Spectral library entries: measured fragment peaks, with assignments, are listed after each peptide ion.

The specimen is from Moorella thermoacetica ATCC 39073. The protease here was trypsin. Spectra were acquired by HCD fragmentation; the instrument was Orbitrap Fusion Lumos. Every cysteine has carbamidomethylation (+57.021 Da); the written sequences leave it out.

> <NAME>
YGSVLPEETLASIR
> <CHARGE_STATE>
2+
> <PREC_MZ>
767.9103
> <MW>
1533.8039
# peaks
112.835/3
136.076/5 Y immonium
159.113/2 internal-SV-CO
175.119/2 y1
178.241/2
187.108/1 internal-SV
199.107/1 internal-PE-CO
221.092/5 b2
226.119/5 internal-GSV-H2O
227.103/2 internal-PE
244.130/3 internal-GSV
249.160/2
277.155/2
290.114/11 b3-H2O
308.124/10 b3
329.218/1
334.177/1
339.205/1
356.145/2 internal-PEE
357.213/3 internal-GSVL
361.187/6
362.170/1
375.238/1 y3
376.186/4
379.198/6 a4
389.182/8 b4-H2O
403.198/3
407.194/3 b4
421.209/1
446.272/2 y4
447.265/1
457.250/2
474.272/2
475.255/3
492.283/5 a5
502.266/2 b5-H2O
508.275/6 y9++
520.280/1 b5
559.356/1 y5
564.815/2 y10++
660.405/5 y6
789.447/7 y7
900.468/1
918.486/5 y8
997.531/2 y9-H2O
998.521/2 y9-NH3
1015.542/100 y9
1128.626/18 y10
1227.699/2 y11
1371.746/2 y13
Confidence: 99%

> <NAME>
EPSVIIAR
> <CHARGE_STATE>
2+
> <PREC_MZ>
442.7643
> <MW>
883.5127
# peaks
110.072/1
113.108/3
120.081/1
129.103/2
136.076/2
141.103/6
147.113/1
157.097/1 internal-PS-CO
157.134/2 internal-IA-CO
158.093/3 y1-NH3
159.113/38 internal-SV-CO
169.097/1 internal-SV-H2O
175.119/20 y1
178.241/3
178.260/1
181.097/16
182.129/3
183.114/2
185.092/1 internal-PS
185.129/1 internal-IA
185.165/11 internal-VI-CO
187.108/7 internal-SV
191.082/1
197.129/1
199.108/3 a2
199.181/3 internal-II-CO
200.139/3
209.092/22 b2-H2O
210.124/1
213.160/3 internal-VI
227.176/2 internal-II
229.130/8 y2-NH3
236.666/2 y4++
242.150/1
246.156/22 y2
268.131/2
272.123/1
272.172/26
278.114/2
282.145/2
296.125/9 b3-H2O
300.192/2 internal-SVI
303.177/3
339.167/2
342.214/4 y3-NH3
349.188/12
359.240/51 y3
367.197/21
367.249/1
377.182/9
378.241/5 y7++
395.193/13 b4-H2O
412.205/1
413.276/1 internal-SVII
416.262/4
433.767/4
455.298/2 y4-NH3
472.266/2
472.324/100 y4
480.284/2
508.278/2 b5-H2O
529.352/1
571.393/12 y5
586.367/4
614.327/1
640.410/1 y6-H2O
657.404/12
658.425/57 y6
671.349/8
699.305/1
755.473/1 y7
784.426/2
Confidence: 99%